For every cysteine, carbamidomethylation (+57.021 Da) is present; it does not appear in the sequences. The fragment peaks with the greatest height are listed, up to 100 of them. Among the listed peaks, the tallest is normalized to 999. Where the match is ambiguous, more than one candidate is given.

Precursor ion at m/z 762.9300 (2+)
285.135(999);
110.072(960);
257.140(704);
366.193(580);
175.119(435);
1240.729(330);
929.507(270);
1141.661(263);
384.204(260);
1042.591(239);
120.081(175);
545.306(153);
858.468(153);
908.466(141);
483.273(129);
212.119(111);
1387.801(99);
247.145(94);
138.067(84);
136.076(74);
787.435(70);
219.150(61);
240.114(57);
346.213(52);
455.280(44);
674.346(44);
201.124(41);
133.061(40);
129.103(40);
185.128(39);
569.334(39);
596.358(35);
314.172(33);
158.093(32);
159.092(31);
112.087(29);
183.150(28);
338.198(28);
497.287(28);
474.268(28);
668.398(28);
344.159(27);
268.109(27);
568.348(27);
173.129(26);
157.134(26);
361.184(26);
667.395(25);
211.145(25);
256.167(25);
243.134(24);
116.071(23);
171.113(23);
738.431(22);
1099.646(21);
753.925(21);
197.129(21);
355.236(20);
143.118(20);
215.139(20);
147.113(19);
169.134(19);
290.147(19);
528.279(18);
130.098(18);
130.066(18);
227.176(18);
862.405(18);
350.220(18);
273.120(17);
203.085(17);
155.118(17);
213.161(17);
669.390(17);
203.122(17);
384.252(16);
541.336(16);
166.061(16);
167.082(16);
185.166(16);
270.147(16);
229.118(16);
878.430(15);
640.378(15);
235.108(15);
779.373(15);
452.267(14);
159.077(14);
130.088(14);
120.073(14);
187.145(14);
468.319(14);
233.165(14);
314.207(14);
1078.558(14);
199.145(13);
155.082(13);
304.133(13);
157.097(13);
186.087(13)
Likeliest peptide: HFVVLAALEALADR
Conf.: 99%
Chemical formula: C70H113N19O19 | Intensity explained: 81% | Order not shown by the fragments: none
Annotated peaks: 175.119 y1 | 290.147 y2 | 361.184 y3 | 474.268 y4 | 545.306 y5 | 674.346 y6 | 787.435 y7 | 858.468 y8 | 929.507 y9 | 1042.591 y10 | 1141.661 y11 | 1240.729 y12 | 1387.801 y13 | 285.135 b2 | 384.204 b3 | 483.273 b4 | 596.358 b5 | 667.395 b6 | 738.431 b7 | 158.093 y1-NH3 | 273.120 y2-NH3 | 344.159 y3-NH3 | 528.279 y5-NH3 | 366.193 b3-H2O | 257.140 a2 | 455.280 a4 | 753.925 precursor-H2O^2 | 157.134 internal LA-CO | 185.128 internal LA | 185.166 internal VL-CO | 199.145 internal VV | 213.161 internal VL | 215.139 internal LE-CO | 219.150 internal FV-CO | 243.134 internal LE | 247.145 internal FV | 256.167 internal LAA | 314.172 internal ALE | 346.213 internal FVV | 355.236 internal VLAA | 110.072 Imm-H | 112.087 Imm-R-NH3 | 120.081 Imm-F

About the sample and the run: Digestion enzyme: trypsin. Instrument: Q Exactive, HCD.